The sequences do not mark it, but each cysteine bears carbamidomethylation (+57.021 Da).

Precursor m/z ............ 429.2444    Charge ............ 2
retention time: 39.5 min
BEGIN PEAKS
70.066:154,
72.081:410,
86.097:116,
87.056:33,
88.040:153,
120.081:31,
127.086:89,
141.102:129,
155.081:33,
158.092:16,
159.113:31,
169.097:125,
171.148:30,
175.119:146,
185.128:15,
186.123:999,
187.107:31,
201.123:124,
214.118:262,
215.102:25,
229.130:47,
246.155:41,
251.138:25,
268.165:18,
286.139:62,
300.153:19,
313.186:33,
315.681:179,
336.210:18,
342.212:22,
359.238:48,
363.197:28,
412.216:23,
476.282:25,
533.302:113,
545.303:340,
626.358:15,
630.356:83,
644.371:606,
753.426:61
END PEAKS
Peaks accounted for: y1 at 175.119 | y2 at 246.155 | y3 at 359.238 | y5 at 545.303 | y6 at 644.371 | b2 at 214.118 | b3 at 313.186 | y1-NH3 at 158.092 | y2-NH3 at 229.130 | y3-NH3 at 342.212 | y6-H2O at 626.358 | a1 at 87.056 | a2 at 186.123 | internal AI at 185.128 | internal VD-CO at 187.107 | internal VD at 215.102 | internal VDA at 286.139 | internal DAI at 300.153 | immonium V at 72.081 | immonium L/I at 86.097 | immonium D at 88.040
Potential peptides:
1) NVVDAIAR, 99%
Modified residues: none | Formula: C36H64N12O12 | Calculated monoisotopic mass: 856.4767 Da | Error: -2.8 ppm | Matched intensity: 72% | Backbone bonds with an ion: 5 of 7 | Neutral mass: 856.474 Da | Stretches of unproven order: N1-V2, D4-A5

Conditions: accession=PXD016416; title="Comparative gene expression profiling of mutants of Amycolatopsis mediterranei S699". The sample was taken from Amycolatopsis mediterranei S699. Protease used: trypsin. The spectra were recorded on Q Exactive.